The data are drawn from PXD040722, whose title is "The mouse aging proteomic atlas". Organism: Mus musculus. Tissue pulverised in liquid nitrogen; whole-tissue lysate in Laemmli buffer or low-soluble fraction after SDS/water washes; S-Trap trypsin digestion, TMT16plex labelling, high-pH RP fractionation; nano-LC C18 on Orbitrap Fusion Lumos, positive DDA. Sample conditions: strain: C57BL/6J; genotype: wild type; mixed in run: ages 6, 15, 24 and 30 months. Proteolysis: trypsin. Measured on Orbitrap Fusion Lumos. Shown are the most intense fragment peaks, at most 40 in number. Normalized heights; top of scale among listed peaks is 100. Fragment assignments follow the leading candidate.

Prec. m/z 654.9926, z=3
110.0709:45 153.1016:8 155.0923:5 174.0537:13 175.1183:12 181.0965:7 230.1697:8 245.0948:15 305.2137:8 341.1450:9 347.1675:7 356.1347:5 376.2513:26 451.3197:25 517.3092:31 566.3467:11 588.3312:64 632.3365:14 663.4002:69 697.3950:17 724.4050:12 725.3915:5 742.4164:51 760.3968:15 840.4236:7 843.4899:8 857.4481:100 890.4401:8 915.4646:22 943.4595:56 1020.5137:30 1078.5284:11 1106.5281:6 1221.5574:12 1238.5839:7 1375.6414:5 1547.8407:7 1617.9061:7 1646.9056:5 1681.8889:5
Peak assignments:
| m/z | ion |
|---|---|
| 175.1183 | y1 |
| 517.3092 | y4 |
| 632.3365 | y5 |
| 760.3968 | y6 |
| 857.4481 | y7 |
| 1020.5137 | y8 |
| 1238.5839 | y9 |
| 1375.6414 | y10 |
| 376.2513 | b1 |
| 588.3312 | b3 |
| 725.3915 | b4 |
| 943.4595 | b5 |
| 1106.5281 | b6 |
| 840.4236 | y7-NH3 |
| 1221.5574 | y9-NH3 |
| 697.3950 | a4 |
| 915.4646 | a5 |
| 1078.5284 | a6 |
| 341.1450 | internal-PQD |
| 356.1347 | internal-HW[+31.9898] |
| 110.0709 | imm(H) |
| 305.2137 | whole tag |
Interpretation: [+304.2071]-APDHW[+31.9898]YPQDLQTR (prob. 90%)
Elemental formula: C81[13C]7H128N22[15N]2O27
Precursor mass error: +0.2 ppm
Backbone bonds with an ion: 9 of 12
Measured neutral mass: 1961.956 Da
Residues whose order the peaks leave open: P2-D3, L10-T12